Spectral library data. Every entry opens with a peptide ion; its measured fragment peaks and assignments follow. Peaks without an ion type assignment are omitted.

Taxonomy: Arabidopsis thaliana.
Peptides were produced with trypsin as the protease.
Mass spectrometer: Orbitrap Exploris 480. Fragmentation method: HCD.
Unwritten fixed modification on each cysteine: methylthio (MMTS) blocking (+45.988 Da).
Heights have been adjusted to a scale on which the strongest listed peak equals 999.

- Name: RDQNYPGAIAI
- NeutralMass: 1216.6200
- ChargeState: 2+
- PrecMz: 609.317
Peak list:
{132.102, 221}[y_1] {136.076, 97}[Imm-Y] {155.082, 73}[internal PG]
{185.129, 125}[y_2-H2O] {203.140, 323}[y_2] {226.119, 135}[internal PGA]
{339.155, 86}[b_5++] {339.203, 42}[internal PGAI] {407.679, 28}[b_7-NH3++]
{410.240, 31}[internal PGAIA] {416.191, 112}[b_7++] {451.711, 66}[b_8++]
{514.238, 88}[b_4] {541.336, 37}[y_6] {649.307, 148}[a_5]
{677.302, 374}[b_5] {831.376, 376}[b_7] {874.418, 231}[a_8]
{885.388, 31}[b_8-NH3] {902.413, 999}[b_8] {987.503, 392}[a_9]
{1015.498, 253}[b_9] {1058.541, 67}[a_10] {1086.534, 98}[b_10]
//
Certainty: 99%

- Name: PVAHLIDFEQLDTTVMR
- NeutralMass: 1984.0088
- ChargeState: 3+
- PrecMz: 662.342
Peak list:
{120.081, 348}[Imm-F] {169.134, 116}[a_2] {175.120, 116}[y_1]
{197.129, 107}[b_2] {209.104, 66}[internal AH] {235.108, 106}[internal DF-CO]
{258.110, 105}[internal EQ] {259.660, 64}[b_5++] {263.104, 83}[internal DF]
{373.714, 450}[b_7++] {377.230, 69}[a_4] {405.226, 276}[b_4]
{447.250, 81}[b_8++] {473.248, 91}[y_8-H2O++] {490.314, 97}[a_5]
{506.276, 205}[y_4] {511.771, 147}[b_9++] {518.310, 280}[b_5]
{607.326, 609}[y_5] {631.396, 165}[b_6] {704.339, 87}[y_6-H2O]
{722.352, 999}[y_6] {746.421, 434}[b_7] {835.438, 638}[y_7]
{893.491, 282}[b_8] {946.472, 178}[y_8-NH3] {963.497, 295}[y_8]
{1022.532, 321}[b_9] {1150.590, 155}[b_10]
//
Certainty: 99%